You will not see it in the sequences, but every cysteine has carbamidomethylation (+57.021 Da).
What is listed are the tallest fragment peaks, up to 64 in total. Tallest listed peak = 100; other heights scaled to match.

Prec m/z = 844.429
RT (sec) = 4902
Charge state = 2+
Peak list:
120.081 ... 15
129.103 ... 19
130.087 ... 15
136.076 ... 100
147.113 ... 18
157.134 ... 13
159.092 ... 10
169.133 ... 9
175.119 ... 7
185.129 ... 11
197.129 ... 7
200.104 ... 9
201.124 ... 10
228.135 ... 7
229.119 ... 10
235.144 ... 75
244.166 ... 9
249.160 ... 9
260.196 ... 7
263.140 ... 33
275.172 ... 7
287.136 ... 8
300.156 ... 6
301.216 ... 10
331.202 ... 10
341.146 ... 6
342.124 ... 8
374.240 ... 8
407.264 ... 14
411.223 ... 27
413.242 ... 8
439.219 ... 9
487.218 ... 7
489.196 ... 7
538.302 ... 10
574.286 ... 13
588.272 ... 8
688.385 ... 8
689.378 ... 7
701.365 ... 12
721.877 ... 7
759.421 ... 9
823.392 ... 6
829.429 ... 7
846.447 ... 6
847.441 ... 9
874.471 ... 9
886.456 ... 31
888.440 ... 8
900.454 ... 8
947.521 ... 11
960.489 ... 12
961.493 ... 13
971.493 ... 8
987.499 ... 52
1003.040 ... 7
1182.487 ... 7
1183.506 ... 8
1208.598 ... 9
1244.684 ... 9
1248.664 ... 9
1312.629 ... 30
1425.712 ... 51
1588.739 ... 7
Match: VYLN(-17.03)DITGQYMFIK
ID confidence: about even, 40%
Close rivals: other - about even, 60%
Marked peaks: {"imm. F": 120.081, "y(1)-H2O": 129.103, "y(1)-NH3": 130.087, "imm. Y": 136.076, "y(1)": 147.113, "DI-CO internal": 201.124, "DI internal": 229.119, "a(2)": 235.144, "y(2)": 260.196, "b(2)": 263.140, "TGQ internal": 287.136, "y(3)": 407.264, "LN(-17.03)DI internal": 439.219, "YLN(-17.03)D internal": 489.196, "y(4)": 538.302, "b(5)": 588.272, "y(5)": 701.365, "y(6)": 829.429, "y(7)": 886.456, "y(8)": 987.499, "y(11)": 1312.629, "y(12)": 1425.712}

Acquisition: The sample analysed here came from Segatella baroniae B14. The digest was prepared with trypsin. Mass spectrometer: Q Exactive HF. Fragmentation method: HCD.